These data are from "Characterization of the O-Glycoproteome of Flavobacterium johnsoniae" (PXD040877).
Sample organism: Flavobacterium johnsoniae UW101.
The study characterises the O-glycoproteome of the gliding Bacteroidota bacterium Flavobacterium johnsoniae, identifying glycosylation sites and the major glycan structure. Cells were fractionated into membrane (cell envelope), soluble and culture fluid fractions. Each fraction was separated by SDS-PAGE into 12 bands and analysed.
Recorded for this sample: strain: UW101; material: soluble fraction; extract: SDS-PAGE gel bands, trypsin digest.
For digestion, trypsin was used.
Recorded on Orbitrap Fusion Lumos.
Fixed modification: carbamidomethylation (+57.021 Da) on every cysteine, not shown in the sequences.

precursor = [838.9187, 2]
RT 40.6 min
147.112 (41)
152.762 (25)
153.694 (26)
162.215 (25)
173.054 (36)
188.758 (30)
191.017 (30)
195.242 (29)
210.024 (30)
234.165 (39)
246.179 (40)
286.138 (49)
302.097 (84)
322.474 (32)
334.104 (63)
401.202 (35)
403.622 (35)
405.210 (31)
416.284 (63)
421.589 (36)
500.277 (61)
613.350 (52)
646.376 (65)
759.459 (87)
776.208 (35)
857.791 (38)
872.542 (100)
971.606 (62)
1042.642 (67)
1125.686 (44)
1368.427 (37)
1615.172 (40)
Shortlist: {"DGEADM[+15.9949]AVILTEGIVK": "99%"}
Molecular formula: C71H121N17O27S
Monoisotopic mass: 1675.8339 Da
Precursor mass error: -6.6 ppm
Intensity explained: 54%
Bond coverage: 10 of 15
From protein: ABC-type nitrate/sulfonate/bicarbonate transport systems periplasmic components-like protein (Fjoh_2834, A5FG09)
Protein positions: 51-66
Measured neutral mass: 1675.823 Da
Peak labels: y8 872.542; y7 759.459; b3 302.097; y10 1042.642; y6 646.376; internal-ADM[+15.9949] 334.104; y4 416.284; y9 971.606; y11-CH4SO 1125.686; y1 147.112; y2 246.179; b2 173.054; internal-LTEG 401.202